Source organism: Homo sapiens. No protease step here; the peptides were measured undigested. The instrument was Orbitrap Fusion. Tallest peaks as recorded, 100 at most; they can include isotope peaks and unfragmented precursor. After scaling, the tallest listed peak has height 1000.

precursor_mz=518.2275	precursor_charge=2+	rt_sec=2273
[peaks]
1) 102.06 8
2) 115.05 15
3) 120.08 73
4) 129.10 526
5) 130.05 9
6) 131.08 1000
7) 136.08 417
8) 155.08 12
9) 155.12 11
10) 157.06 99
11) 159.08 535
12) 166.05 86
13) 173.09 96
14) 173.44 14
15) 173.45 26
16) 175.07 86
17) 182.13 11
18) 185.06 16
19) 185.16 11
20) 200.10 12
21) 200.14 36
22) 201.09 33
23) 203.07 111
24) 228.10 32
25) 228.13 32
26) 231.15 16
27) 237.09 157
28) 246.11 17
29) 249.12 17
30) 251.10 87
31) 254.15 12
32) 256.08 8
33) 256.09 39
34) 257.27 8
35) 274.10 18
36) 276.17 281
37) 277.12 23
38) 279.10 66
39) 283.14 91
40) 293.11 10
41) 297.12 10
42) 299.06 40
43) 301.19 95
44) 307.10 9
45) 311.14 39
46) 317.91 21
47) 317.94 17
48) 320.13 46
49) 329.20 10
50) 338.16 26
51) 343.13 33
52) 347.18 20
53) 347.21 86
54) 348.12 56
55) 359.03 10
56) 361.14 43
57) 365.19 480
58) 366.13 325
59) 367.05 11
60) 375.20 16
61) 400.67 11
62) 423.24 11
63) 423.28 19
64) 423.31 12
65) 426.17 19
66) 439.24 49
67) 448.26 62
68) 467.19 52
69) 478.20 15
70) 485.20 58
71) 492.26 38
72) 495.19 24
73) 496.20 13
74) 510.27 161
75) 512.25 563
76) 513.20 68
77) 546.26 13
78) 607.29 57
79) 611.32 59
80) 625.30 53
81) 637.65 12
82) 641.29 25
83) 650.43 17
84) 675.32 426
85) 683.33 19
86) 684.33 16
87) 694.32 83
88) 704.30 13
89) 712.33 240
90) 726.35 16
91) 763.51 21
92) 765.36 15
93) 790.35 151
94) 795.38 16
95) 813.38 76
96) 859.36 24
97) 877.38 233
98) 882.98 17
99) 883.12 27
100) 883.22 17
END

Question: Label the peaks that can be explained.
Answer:
102.06: y1-CH4SO
120.08: imm. F
131.08: a2
136.08: imm. Y
159.08: b2
166.05: y1
173.09: y2-CH4SO
175.07: internal SD-CO
185.06: internal SD-H2O
200.14: internal KA
203.07: internal SD
228.10: b3-H2O
237.09: y2
246.11: b3
251.10: internal DY-CO
256.09: internal ASD-H2O
274.10: internal ASD
276.17: internal FK
279.10: internal DY
283.14: internal YF-CO
301.19: y3-CH4SO
311.14: internal YF
338.16: y5++
343.13: b4-H2O
347.18: y3-H2O
347.21: internal FKA
348.12: internal SDY-H2O
361.14: b4
365.19: y3
366.13: internal SDY
426.17: internal DYF
439.24: internal YFK
448.26: y4-CH4SO
510.27: internal YFKA
512.25: y4
513.20: internal SDYF
611.32: y5-CH4SO
675.32: y5
726.35: y6-CH4SO
790.35: y6
813.38: y7-CH4SO
859.36: y7-H2O
877.38: y7

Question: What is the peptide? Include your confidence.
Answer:
1. SASDYFKAM(ox)	0.99

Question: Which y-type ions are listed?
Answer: y1, y2, y3, y4, y5, y6 and y7.

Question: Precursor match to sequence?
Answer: The mass error is +2.5 ppm, as the calculated m/z is 518.2262.

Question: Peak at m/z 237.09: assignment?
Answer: The ion at m/z 237.09 is y2, corresponding to the last 2 residues (AM), charge 1+.

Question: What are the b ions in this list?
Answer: b2, b3 and b4.